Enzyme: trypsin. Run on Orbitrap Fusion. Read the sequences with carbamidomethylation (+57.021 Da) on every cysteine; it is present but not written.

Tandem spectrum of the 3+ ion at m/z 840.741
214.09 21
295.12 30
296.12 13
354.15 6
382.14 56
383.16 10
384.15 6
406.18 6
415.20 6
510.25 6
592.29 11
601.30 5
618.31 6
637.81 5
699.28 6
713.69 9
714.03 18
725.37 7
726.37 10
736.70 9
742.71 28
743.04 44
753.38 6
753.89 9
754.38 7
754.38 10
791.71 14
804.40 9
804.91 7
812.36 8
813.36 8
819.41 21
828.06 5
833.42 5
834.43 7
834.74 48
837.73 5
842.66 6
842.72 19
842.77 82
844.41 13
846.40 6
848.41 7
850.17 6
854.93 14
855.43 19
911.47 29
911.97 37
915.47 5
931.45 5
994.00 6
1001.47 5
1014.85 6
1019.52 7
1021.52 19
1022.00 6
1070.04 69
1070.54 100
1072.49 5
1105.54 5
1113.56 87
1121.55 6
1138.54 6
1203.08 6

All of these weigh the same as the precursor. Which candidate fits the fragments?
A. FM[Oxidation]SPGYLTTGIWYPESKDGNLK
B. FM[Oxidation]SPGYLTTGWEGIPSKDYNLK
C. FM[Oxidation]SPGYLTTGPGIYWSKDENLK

Candidate C. Matched b and y ion counts: 12 for A, 12 for B and 16 for C.

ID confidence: very strong, 98%
Interpreted peaks: b2 at 295.12, a3 at 354.15, b3 at 382.14, b4-CH4SO at 415.20, y8^2 at 510.25, y5 at 618.31, b6 at 699.28, y12^2 at 725.37, y20^3 at 742.71, y20^3 isotope at 743.04, y13^2 at 753.89, y13^2 isotope at 754.38, y14^2 at 804.40, b7 at 812.36, b7 isotope at 813.36, precursor-CH4SO^3 at 819.41, y7 at 833.42, precursor-H2O^3 at 834.74, y15-NH3^2 at 846.40, y15^2 at 854.93, y15^2 isotope at 855.43, y16^2 at 911.47, y16^2 isotope at 911.97, y8 at 1019.52, y18^2 at 1021.52, y19^2 at 1070.04, y19^2 isotope at 1070.54, y20^2 at 1113.56